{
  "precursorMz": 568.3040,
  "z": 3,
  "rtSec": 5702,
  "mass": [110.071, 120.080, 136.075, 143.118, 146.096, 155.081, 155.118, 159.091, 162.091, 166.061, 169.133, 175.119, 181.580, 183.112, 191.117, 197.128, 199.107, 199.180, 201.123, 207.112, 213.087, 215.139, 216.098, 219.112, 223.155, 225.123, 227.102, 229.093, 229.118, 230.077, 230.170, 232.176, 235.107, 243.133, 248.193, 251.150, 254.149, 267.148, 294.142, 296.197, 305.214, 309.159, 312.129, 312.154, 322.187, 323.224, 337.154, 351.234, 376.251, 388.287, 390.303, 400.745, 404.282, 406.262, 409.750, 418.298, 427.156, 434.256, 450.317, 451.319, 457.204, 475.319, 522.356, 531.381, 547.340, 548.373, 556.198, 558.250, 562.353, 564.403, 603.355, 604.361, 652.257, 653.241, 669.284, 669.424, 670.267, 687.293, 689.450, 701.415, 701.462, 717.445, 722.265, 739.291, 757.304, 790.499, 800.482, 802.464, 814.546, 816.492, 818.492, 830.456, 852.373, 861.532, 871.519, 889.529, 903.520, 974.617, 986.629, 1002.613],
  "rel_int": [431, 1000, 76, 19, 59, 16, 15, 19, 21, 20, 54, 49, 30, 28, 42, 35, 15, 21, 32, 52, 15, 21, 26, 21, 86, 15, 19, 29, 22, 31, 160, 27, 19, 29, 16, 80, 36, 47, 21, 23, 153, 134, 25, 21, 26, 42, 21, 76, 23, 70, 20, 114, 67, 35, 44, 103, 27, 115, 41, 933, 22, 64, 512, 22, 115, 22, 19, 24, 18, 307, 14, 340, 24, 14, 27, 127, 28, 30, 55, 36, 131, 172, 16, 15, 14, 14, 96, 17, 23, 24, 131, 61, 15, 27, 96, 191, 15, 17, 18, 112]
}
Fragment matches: 120.080 imm. F; 201.123 a2; 229.118 b2; 305.214 whole tag; 451.319 y1; 457.204 b4; 522.356 y2; 558.250 b5; 669.284 b6-H2O; 669.424 y3; 670.267 b6-NH3; 687.293 b6; 816.492 y4; 903.520 y5
Proposed sequence: LDNNTELSFFAK[+304.2071] 0.99
Modifications: a TMTpro tag on K12; Molecular formula: C71[13C]7H120N16[15N]2O24; Monoisotopic mass: 1701.8898 Da; Explained intensity: 37%; Bond coverage: 9 of 11; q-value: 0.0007; Source protein: Isocitrate dehydrogenase [NADP] cytoplasmic (Idh1, O88844); Position in protein: 346-357; Organism: Mus musculus

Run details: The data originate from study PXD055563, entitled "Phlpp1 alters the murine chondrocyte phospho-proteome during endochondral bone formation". Sample species: Mus musculus. Protein digestion was performed with trypsin. Source instrument: Orbitrap Fusion Lumos.